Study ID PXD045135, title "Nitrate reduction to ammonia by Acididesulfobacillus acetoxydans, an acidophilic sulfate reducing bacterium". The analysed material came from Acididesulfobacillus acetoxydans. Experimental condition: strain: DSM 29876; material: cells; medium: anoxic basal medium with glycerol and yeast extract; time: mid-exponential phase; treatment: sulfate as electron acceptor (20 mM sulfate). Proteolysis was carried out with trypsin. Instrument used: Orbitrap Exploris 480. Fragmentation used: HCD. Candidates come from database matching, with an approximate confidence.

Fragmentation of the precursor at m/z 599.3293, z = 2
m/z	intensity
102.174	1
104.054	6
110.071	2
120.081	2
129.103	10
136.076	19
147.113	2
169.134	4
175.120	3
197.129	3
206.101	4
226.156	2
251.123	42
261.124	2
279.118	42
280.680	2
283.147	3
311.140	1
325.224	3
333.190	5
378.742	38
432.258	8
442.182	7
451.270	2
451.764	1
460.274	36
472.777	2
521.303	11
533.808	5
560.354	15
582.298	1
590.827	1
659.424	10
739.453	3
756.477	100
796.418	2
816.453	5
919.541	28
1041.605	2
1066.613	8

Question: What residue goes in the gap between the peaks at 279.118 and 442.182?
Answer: gap=163.064; residue=tyrosine (Y); residue mass=163.063

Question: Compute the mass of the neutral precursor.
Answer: Applying (m/z − 1.00728) × 2 yields 1196.644 Da.

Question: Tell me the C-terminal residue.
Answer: It is arginine (R).

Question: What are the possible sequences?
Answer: {"MFYPVKVGTR": 0.99}

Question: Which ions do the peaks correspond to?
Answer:
ion	m/z
y1	175.120
y3	333.190
y4	432.258
y5	560.354
y5(2+)	280.680
y6	659.424
y7	756.477
y7(2+)	378.742
y8	919.541
y8(2+)	460.274
y9	1066.613
y9(2+)	533.808
b2	279.118
b3	442.182
y7-NH3	739.453
y8-H2O(2+)	451.270
y8-NH3(2+)	451.764
a2	251.123
int. PV-CO	169.134
int. PV	197.129
int. YP	261.124
int. FY-CO	283.147
int. FY	311.140
int. PVK	325.224
M immonium	104.054
F immonium	120.081
Y immonium	136.076

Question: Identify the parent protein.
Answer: DNA-directed RNA polymerase subunit beta (rpoB, A0A8S0VVU2), residues 1 to 10.